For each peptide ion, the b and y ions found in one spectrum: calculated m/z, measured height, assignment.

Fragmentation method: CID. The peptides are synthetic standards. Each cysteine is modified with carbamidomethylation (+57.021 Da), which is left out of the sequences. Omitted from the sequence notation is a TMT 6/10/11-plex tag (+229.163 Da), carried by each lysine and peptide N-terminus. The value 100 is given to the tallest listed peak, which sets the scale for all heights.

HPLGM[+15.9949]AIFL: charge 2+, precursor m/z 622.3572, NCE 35
279.170 9 y2
367.229 7 b1
391.215 11 b5 2+
426.734 77 b6 2+
483.276 100 b7 2+
556.810 57 b8 2+
577.366 5 b3
634.387 1 b4
667.348 1 y6
781.423 3 b5
852.460 5 b6
877.485 5 y8
965.544 19 b7

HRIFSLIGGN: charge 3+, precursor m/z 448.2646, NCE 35
133.061 7 y1
190.082 4 y2
247.104 16 y3
360.188 4 y4
392.245 3 b4 2+
492.303 23 b6 2+
548.845 100 b7 2+
577.356 52 b8 2+
605.867 79 b9 2+

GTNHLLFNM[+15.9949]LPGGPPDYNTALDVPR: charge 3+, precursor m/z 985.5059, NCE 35
320.174 5 b4 2+
371.240 22 y3
376.716 35 b5 2+
386.222 3 y7 2+
388.239 2 b2
433.258 12 b6 2+
443.243 3 y8 2+
486.267 9 y4
502.282 11 b3
506.793 12 b7 2+
524.775 3 y9 2+
563.814 28 b8 2+
599.351 18 y5
630.815 6 y11 2+
637.332 6 b9 2+
639.341 28 b4
670.388 17 y6
679.341 48 y12 2+
693.874 88 b10 2+
707.852 9 y13 2+
736.362 40 y14 2+
742.400 6 b11 2+
752.425 20 b5
771.436 15 y7
784.889 77 y15 2+
799.422 45 b13 2+
841.431 11 y16 2+
847.948 11 b14 2+
865.509 32 b6
885.479 18 y8
896.474 17 b15 2+
914.949 11 y17 2+
953.988 68 b16 2+
971.970 20 y18 2+
1012.578 25 b7
1035.519 6 b17 2+
1045.504 11 y19 2+
1048.542 23 y9
1102.046 5 y20 2+
1126.621 15 b8
1143.065 18 b19 2+
1163.569 6 y10
1178.583 17 b20 2+
1227.118 6 y22 2+
1235.125 11 b21 2+
1260.622 17 y11
1273.656 9 b9
1284.139 3 y23 2+
1292.639 17 b22 2+
1334.663 5 y24 2+
1342.173 25 b23 2+
1357.675 45 y12
1386.740 62 b10
1390.699 6 b24 2+
1414.696 15 y13
1471.718 12 y14
1483.793 2 b11
1540.814 2 b12
1568.770 100 y15
1597.836 15 b13
1681.854 5 y16

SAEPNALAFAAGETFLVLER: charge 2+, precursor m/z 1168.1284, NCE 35
388.239 13 b2
417.246 4 y3
516.314 7 y4
517.282 77 b3
614.335 4 b4
629.398 6 y5
712.383 4 y13 2+
728.378 17 b5
776.466 6 y6
799.415 34 b6
877.514 23 y7
912.499 41 b7
983.536 37 b8
1006.557 5 y8
1063.578 28 y9
1130.604 28 b9
1134.615 27 y10
1201.641 18 b10
1205.652 31 y11
1272.679 18 b11
1329.700 3 b12
1352.721 39 y12
1423.758 47 y13
1458.743 10 b13
1536.842 18 y14
1559.790 4 b14
1607.879 15 y15
1706.859 4 b15
1721.922 4 y16
1818.975 80 y17
1819.943 100 b16
1919.011 7 b17
1948.017 6 y18

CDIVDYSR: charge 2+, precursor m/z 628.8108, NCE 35
262.151 1 y2
376.701 2 y6 2+
390.201 7 b1
425.214 77 y3
505.228 34 b2
540.241 3 y4
618.312 9 b3
639.310 2 y5
717.380 10 b4
752.394 28 y6
832.407 100 b5
867.421 5 y7
995.471 7 b6
1082.503 7 b7

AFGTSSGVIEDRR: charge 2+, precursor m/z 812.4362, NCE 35
301.207 3 b1
331.220 31 y2
446.247 6 y3
448.276 5 b2
505.297 2 b3
575.290 1 y4
588.802 1 y11 2+
606.345 3 b4
662.336 2 y12 2+
688.374 2 y5
693.377 4 b5
725.380 28 b12 2+
780.409 24 b6
837.430 3 b7
844.464 2 y7
931.496 2 y8
936.499 6 b8
1018.528 2 y9
1049.583 7 b9
1176.597 1 y11
1178.625 23 b10
1293.652 100 b11
1323.665 1 y12
1449.754 49 b12

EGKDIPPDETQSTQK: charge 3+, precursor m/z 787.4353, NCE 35
359.213 3 b1
376.276 6 y1
387.250 1 b3 2+
444.763 100 b4 2+
501.305 33 b5 2+
504.334 7 y2
549.832 10 b6 2+
598.358 2 b7 2+
605.382 8 y3
631.825 3 y9 2+
655.871 65 b8 2+
680.351 52 y10 2+
692.414 17 y4
720.393 13 b9 2+
736.893 1 y11 2+
770.917 5 b10 2+
773.492 2 b3
820.473 7 y5
834.946 12 b11 2+
878.462 6 b12 2+
888.519 24 b4
921.520 10 y6
928.986 2 b13 2+
973.036 2 y13 2+
993.015 4 b14 2+
1001.603 41 b5
1050.563 23 y7
1165.590 3 y8
1262.643 7 y9
1310.736 1 b8
1359.695 20 y10
1472.779 12 y11